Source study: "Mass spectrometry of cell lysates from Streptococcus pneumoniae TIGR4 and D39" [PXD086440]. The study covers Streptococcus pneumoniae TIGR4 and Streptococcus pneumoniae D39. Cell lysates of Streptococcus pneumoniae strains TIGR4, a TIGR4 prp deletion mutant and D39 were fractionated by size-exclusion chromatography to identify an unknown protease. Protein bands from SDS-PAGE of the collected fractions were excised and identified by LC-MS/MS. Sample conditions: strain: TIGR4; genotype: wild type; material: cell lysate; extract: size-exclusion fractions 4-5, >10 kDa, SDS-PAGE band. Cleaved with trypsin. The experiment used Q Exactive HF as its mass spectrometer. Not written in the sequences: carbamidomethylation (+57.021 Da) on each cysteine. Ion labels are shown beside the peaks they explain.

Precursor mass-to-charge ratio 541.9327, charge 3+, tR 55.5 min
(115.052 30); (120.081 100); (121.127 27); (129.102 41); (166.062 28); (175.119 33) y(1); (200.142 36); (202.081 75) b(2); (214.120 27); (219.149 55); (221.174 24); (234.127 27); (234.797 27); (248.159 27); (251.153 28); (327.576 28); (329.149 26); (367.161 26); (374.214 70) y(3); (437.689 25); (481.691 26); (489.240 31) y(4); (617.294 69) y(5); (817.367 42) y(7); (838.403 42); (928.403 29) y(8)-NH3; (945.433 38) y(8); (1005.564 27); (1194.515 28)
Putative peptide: SNNIIHQAEQDAQR
Confidence in the match: 0.99
Other candidates: none found
Modifications: none
Molecular formula: C65H106N24O25
Calculated monoisotopic mass: 1622.7761 Da
Precursor error: +0.1 ppm
Bonds covered: 7 of 13
Protein match: Cell division protein DivIVA (divIVA, Q8CWP9)
Taxon: Streptococcus pneumoniae
Precursor neutral mass: 1622.776 Da